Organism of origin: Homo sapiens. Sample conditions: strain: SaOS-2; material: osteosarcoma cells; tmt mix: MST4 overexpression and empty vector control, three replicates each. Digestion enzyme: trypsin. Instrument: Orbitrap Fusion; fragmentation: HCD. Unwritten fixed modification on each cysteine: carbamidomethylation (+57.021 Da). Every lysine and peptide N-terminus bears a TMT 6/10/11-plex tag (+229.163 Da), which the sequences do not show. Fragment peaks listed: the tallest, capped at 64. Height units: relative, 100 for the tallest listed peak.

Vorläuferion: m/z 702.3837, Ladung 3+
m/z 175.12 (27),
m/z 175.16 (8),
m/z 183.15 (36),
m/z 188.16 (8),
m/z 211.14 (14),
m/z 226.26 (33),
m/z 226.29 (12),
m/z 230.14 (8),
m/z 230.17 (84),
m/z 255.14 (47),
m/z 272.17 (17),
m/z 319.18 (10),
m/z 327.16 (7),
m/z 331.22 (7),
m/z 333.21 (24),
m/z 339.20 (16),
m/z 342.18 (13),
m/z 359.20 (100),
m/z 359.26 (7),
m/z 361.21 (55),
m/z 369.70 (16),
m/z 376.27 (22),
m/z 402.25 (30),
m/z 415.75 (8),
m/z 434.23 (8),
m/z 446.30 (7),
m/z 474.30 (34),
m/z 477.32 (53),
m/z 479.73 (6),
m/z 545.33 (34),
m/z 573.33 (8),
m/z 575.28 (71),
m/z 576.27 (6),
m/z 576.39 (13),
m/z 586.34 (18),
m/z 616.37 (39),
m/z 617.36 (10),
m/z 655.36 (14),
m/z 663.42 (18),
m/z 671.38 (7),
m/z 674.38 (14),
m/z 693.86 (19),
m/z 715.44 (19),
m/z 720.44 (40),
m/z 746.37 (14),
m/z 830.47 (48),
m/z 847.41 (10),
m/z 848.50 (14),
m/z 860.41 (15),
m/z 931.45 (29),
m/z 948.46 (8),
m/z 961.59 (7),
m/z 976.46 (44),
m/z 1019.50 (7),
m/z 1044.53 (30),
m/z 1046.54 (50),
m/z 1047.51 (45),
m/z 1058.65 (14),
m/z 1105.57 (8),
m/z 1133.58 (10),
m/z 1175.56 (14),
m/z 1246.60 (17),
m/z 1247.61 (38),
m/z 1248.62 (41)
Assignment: TAPSCTEAPLQGSVTK - 0.99
PTMs: only the fixed ones; Molecular formula: C84[13C]8H155N21[15N]2O30S; Theoretical neutral mass: 2104.1240 Da; Backbone bonds with an ion: 14 of 15
Interpreted peaks:
whole tag 230.17
b1 331.22
internal-PLQ 339.20
y1 376.27
b2 402.25
y6-H2O²⁺ 415.75
y2 477.32
y3 576.39
b4 586.34
y4 663.42
y11-H2O²⁺ 671.38
y5 720.44
b5 746.37
b6 847.41
y6 848.50
a7 948.46
y7 961.59
b7 976.46
y8 1058.65